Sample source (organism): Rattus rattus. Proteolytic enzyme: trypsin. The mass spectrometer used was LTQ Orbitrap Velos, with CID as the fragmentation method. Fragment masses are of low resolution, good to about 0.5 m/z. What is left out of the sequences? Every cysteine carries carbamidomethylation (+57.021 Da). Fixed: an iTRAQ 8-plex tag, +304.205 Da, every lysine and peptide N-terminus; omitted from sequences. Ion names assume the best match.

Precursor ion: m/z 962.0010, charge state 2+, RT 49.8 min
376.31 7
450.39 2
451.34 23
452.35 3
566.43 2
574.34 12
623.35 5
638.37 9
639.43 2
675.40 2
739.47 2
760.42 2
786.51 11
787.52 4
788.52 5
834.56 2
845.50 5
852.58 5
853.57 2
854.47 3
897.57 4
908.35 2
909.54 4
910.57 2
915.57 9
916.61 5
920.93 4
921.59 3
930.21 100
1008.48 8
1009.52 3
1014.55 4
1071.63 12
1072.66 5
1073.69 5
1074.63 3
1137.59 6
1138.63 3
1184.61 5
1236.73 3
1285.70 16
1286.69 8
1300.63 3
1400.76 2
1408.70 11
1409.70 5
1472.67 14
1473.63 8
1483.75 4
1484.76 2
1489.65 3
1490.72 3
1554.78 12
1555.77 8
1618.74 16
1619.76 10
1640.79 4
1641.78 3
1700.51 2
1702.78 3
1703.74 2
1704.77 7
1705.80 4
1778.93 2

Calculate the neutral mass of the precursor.
The neutral mass is 1921.987 Da, from (m/z − 1.00728) × 2.

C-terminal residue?
Lysine [K].

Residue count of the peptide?
It has 12 residues.

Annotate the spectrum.
376.31,b(1)
451.34,y(1)
452.35,y(1) isotope
566.43,y(2)
623.35,y(3)
638.37,b(3)
639.43,b(3) isotope
739.47,b(4)
786.51,y(4)
787.52,y(4) isotope
834.56,b(5)-H2O
852.58,b(5)
853.57,b(5) isotope
897.57,y(5)-H2O
909.54,b(6)
910.57,b(6) isotope
915.57,y(5)
916.61,y(5) isotope
1008.48,b(7)
1009.52,b(7) isotope
1014.55,y(6)
1071.63,y(7)
1072.66,y(7) isotope
1137.59,b(8)
1138.63,b(8) isotope
1184.61,y(8)
1285.70,y(9)
1286.69,y(9) isotope
1300.63,b(9)
1400.76,y(10)
1472.67,b(11)
1473.63,b(11) isotope

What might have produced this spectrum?
AM(+15.99)DTLGVEYGDK
Assignment confidence: near certain

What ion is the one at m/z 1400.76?
What appears at m/z 1400.76 is y(10), namely the last 10 residues (DTLGVEYGDK), charge 1+.